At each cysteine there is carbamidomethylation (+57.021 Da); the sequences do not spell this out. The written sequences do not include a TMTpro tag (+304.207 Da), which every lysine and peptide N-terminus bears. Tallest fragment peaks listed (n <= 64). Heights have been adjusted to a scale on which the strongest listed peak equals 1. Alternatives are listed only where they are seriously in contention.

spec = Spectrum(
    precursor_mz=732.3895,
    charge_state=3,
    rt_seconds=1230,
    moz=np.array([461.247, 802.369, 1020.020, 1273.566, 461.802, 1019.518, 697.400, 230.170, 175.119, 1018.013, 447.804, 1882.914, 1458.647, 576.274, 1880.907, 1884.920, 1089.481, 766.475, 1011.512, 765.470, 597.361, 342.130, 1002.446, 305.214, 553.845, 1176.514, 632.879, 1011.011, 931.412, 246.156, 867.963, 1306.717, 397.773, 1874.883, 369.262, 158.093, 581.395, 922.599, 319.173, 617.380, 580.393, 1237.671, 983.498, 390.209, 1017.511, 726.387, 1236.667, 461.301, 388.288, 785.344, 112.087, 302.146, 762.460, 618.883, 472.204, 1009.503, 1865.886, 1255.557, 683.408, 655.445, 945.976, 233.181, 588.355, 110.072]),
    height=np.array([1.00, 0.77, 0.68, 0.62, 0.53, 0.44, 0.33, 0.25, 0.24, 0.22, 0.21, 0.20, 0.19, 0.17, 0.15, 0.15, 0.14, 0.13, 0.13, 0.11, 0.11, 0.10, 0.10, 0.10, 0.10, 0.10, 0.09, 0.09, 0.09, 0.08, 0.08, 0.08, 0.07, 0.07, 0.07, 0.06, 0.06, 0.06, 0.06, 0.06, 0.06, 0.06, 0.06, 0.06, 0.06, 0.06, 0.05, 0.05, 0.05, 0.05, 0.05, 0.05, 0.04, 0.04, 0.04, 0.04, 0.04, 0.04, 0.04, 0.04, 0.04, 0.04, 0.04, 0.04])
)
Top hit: KGQPSSAEPEDAAGSR
Match probability: 99%
PTMs: only the fixed ones | Elemental formula: C79[13C]14H153N23[15N]4O33 | Calculated monoisotopic mass: 2194.1475 Da | Error: -0.4 ppm | Explained intensity: 59% | Bond coverage: 13 of 15 | Observed mass: 2194.147 Da | Order taken from the database: P9-E10, G14-S15
Interpreted peaks:
y5 461.247
y8 802.369
y13 1273.566
b3(2+) 461.802
b8(2+) 697.400
y1 175.119
y15 1458.647
y6 576.274
y11 1089.481
b6(2+) 597.361
int(PED) 342.130
y10 1002.446
tag ion 305.214
b5(2+) 553.845
y12 1176.514
b7(2+) 632.879
y9 931.412
b11(2+) 867.963
b2(2+) 397.773
b1(2+) 369.262
y1-17 158.093
b3 922.599
y3 319.173
y4 390.209
parent-18(3+) 726.387
y8-17 785.344
R-17 immonium 112.087
y3-17 302.146
int(PSSAE) 472.204
y13-18 1255.557
b6-18(2+) 588.355

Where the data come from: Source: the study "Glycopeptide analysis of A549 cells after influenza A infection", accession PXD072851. Recorded for this sample: organism: Homo sapiens; influenza A virus; strain: A549; material: cells; fraction: F14. Digestion: trypsin. Fragmentation: HCD.